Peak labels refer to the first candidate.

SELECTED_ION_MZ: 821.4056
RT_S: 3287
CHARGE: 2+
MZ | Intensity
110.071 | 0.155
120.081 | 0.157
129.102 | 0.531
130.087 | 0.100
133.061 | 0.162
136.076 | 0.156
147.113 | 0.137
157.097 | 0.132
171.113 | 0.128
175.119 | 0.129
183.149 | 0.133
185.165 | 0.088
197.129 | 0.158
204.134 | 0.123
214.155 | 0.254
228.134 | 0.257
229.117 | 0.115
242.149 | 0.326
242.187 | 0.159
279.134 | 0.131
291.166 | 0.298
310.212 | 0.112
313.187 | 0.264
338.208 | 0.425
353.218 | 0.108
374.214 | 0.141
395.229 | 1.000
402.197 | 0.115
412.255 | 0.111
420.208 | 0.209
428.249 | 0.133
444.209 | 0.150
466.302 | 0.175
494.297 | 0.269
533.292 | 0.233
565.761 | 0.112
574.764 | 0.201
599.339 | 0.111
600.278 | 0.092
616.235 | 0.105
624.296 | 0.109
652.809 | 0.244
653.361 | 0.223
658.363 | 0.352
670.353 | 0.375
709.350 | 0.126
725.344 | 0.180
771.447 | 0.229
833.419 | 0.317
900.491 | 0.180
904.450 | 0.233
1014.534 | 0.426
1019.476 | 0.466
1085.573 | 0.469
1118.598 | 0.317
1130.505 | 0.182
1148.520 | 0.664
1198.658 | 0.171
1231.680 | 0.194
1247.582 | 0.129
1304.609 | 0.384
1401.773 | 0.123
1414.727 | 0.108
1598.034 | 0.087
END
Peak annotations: 147.113 [y1 +K], 204.134 [y2 +G], 291.166 [y3 +S], 420.208 [y4 +E], 533.292 [y5 +I], 670.353 [y6 +H], 833.419 [y7 +Y], 904.450 [y8 +A], 1019.476 [y9 +D], 1148.520 [y10 +E], 574.764 [y10^2], 1247.582 [y11 +V], 624.296 [y11^2], 1304.609 [y12 +G], 652.809 [y12^2], 709.350 [y13^2 +I], 338.208 [b3 +[-17.0265]-QII], 395.229 [b4 +G], 494.297 [b5 +V], 129.102 [y1-18], 130.087 [y1-17], 402.197 [y4-18], 1130.505 [y10-18], 565.761 [y10-18^2], 197.129 [a2], 310.212 [a3], 466.302 [a5], 157.097 [internal GV], 171.113 [internal IG], 229.117 [internal VE], 110.071 [H immonium], 136.076 [Y immonium]
Candidate: [-17.0265]-QIIGVEDAYHIESGK
Confidence: 90%
PTMs: cyclisation to pyroglutamate on the N-terminus
Elemental formula: C73H112N18O25
Error: -4.8 ppm
Explained intensity: 57%
Cleavages seen: 13 of 14
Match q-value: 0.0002
From protein: ESX-3 secretion system protein EccC3 (eccC3, P9WNA9)
Neutral mass: 1640.797 Da
Order not fixed by the main ion series: Q1-I2

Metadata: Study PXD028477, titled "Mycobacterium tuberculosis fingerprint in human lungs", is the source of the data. Species in the dataset: Homo sapiens and Mycobacterium tuberculosis H37Rv. Recorded for this sample: material: exhaled breath condensate; extract: total protein, trypsin digest. Protein digestion was performed with trypsin. The spectra were recorded on Q Exactive HF-X.